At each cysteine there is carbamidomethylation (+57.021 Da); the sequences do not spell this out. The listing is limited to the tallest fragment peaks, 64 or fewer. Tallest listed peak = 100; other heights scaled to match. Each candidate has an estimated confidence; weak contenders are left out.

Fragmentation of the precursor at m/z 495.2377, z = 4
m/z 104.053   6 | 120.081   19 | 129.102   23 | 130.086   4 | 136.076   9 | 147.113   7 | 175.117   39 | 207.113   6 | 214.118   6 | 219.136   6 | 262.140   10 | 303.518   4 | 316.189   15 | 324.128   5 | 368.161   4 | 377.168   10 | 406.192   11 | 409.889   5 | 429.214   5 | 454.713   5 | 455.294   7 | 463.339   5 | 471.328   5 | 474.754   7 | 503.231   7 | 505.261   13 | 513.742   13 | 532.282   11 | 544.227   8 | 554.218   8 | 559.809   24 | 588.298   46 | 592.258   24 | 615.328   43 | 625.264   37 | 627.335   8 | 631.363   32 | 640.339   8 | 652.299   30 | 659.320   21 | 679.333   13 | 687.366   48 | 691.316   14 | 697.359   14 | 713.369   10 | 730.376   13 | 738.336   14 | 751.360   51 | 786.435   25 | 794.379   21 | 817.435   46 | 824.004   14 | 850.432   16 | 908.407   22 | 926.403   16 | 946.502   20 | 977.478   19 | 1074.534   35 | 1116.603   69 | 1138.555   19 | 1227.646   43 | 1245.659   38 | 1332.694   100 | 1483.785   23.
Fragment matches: 147.11 y1 +K | 262.14 y2 +D | 377.17 y3 +D | 505.26 y4 +K | 652.30 y5 +M[Oxidation] | 751.36 y6 +V | 850.43 y7 +V | 129.10 y1-H2O | 130.09 y1-NH3 | 588.30 y5-CH4SO | 687.37 y6-CH4SO | 786.44 y7-CH4SO | 104.05 immonium M
Sequence: MATEHGEITSAVVM[Oxidation]KDDK (90%)
Monoisotopic mass: 1976.9183 Da
Error: +1.7 ppm
Backbone bonds with an ion: 7 of 17
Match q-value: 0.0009
Observed mass: 1976.922 Da
Order not fixed by the main ion series: M1-A11

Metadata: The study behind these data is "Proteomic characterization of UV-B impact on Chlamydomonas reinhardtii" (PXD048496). The specimen is from Chlamydomonas reinhardtii. Sample conditions: material: cells, membrane-enriched pellet; treatment: control (UV-B blocked); time: 16 h; medium: High Salt Medium. The protease used was trypsin. The measurements were made on Q Exactive HF.